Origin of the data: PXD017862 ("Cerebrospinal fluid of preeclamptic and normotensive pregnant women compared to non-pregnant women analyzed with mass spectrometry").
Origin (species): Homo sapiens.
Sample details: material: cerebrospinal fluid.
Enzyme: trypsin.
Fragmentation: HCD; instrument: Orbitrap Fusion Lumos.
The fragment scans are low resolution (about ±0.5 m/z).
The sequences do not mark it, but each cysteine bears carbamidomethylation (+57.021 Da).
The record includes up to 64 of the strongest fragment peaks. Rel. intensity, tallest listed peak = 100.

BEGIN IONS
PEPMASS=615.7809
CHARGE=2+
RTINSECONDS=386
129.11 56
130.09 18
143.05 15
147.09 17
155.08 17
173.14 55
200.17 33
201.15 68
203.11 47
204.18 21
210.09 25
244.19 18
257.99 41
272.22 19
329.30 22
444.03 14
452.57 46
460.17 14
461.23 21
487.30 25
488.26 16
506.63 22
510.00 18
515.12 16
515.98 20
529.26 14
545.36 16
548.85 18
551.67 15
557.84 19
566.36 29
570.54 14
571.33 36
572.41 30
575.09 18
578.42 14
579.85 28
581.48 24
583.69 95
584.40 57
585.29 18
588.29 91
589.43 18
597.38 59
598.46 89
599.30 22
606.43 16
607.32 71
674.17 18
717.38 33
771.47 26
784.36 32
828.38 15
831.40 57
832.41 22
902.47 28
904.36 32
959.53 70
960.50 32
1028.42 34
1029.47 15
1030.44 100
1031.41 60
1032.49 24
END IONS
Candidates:
1) AQ(+0.98)AGANTRPCPS (95%)
Calculated mass: 1229.5459 Da
Precursor error: +1.1 ppm
Cleavages seen: 7 of 11
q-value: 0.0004
Protein: Basement membrane-specific heparan sulfate proteoglycan core protein (HSPG2, P98160)
Protein positions: 4380-4391
Protein's organism: Homo sapiens
Peak annotations: 173.14: a2, 201.15: b2, 203.11: y2, 244.19: a3, 272.22: b3, 329.30: b4, 460.17: y4, 515.98: y10^2+, 717.38: y6, 771.47: b8, 831.40: y7, 832.41: y7 iso1, 902.47: y8, 959.53: y9, 960.50: y9 iso1, 1028.42: b10, 1029.47: b10 iso1, 1030.44: y10, 1031.41: y10 iso1